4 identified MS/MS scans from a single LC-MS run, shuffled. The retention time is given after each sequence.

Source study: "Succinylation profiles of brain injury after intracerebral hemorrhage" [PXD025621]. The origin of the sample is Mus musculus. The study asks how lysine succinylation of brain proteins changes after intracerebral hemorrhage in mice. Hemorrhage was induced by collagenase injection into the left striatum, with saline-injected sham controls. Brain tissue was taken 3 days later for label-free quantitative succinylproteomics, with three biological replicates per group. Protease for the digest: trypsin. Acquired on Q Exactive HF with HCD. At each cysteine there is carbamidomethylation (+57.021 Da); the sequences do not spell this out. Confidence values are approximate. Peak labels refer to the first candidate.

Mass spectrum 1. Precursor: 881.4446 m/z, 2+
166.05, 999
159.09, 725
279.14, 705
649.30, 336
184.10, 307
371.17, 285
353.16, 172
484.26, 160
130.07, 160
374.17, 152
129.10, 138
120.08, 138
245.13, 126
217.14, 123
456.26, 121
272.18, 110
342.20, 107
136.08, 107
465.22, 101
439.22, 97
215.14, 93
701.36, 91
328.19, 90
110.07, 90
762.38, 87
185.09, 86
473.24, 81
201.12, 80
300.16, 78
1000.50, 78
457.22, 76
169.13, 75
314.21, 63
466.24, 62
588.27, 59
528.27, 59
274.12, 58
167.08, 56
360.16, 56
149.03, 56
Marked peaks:
166.05	y1 +M[+15.9949]
279.14	y2 +I
465.22	y3 +W
649.30	y5 +PS
762.38	y6 +L
245.13	b2 +LM
374.17	b3 +E
473.24	b4 +V
701.36	b5 +K[+100.0160]
1000.50	b8 +LGE
215.14	y2-CH4SO
217.14	a2
167.08	internal PS-H2O
185.09	internal PS
274.12	internal SW
314.21	internal K[+100.0160]L-CO
328.19	internal VK[+100.0160]
342.20	internal K[+100.0160]L
353.16	internal PSW-H2O
360.16	internal MEV
371.17	internal PSW
484.26	internal LPSW
528.27	internal K[+100.0160]LGE
588.27	internal MEVK[+100.0160]
159.09	W immonium
Potential peptides:
1. LMEVK[+100.0160]LGELPSWIM[+15.9949] (0.90)
Elution time: 51.6 minutes

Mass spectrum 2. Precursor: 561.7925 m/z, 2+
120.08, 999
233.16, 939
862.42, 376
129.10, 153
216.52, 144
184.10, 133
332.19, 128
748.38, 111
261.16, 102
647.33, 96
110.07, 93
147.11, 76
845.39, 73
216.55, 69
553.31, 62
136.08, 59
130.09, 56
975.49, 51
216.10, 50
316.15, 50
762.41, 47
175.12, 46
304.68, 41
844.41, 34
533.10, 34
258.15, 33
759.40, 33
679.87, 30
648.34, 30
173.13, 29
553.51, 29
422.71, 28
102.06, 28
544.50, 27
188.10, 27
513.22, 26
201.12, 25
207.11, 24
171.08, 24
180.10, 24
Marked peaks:
147.11	y1 +K
332.19	y3 +GQ
647.33	y5 +SK[+100.0160]
748.38	y6 +T
862.42	y7 +N
975.49	y8 +I
261.16	b2 +FI
129.10	y1-H2O
130.09	y1-NH3
258.15	y2-NH3
844.41	y7-H2O
845.39	y7-NH3
422.71	y7-H2O^2+
233.16	a2
188.10	internal NT-CO
216.10	internal NT
316.15	internal SK[+100.0160]
120.08	F immonium
Potential peptides:
1. FINTSK[+100.0160]GQK (0.90)
Elution time: 8.2 minutes

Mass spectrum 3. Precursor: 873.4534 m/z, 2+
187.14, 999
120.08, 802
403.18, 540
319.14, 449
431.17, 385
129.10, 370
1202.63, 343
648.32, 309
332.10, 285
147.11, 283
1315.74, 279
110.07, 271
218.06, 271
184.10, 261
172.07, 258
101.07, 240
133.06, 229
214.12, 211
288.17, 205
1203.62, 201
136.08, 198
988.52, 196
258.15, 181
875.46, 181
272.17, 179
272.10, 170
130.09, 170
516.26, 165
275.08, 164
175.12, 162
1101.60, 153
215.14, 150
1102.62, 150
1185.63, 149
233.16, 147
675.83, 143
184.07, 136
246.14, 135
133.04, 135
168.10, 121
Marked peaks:
133.06	y1 +N
246.14	y2 +L
988.52	y7
1101.60	y8 +L
1315.74	y10 +IT
218.06	b2 +GC
275.08	b3 +G
332.10	b4 +G
431.17	b5 +V
1185.63	y9-NH3
403.18	a5
214.12	internal GGV
120.08	F immonium
133.04	C(cam) immonium
Potential peptides:
1. GCGGVITLNRPK[+100.0160]FLN (0.90)
Elution time: 34.5 minutes

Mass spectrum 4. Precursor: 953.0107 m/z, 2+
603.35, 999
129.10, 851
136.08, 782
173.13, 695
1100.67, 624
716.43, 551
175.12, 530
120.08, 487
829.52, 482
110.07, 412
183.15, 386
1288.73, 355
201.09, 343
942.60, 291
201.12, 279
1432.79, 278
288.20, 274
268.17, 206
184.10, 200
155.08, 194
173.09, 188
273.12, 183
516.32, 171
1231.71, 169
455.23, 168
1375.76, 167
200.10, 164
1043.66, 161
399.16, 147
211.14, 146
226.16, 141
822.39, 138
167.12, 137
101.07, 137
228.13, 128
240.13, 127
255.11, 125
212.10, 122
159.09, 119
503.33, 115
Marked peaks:
175.12	y1 +R
288.20	y2 +I
516.32	y3 +K[+100.0160]
603.35	y4 +S
716.43	y5 +I
829.52	y6 +L
942.60	y7 +L
1100.67	y9 +GT
1231.71	y10 +M
1288.73	y11 +G
1375.76	y12 +S
1432.79	y13 +G
201.12	b2 +SL
240.13	b3-H2O
455.23	b6-H2O
173.13	a2
228.13	internal LGG
273.12	internal GGGT
Potential peptides:
1. SLGGGTGSGMGTLLISK[+100.0160]IR (0.90)
Elution time: 38.6 minutes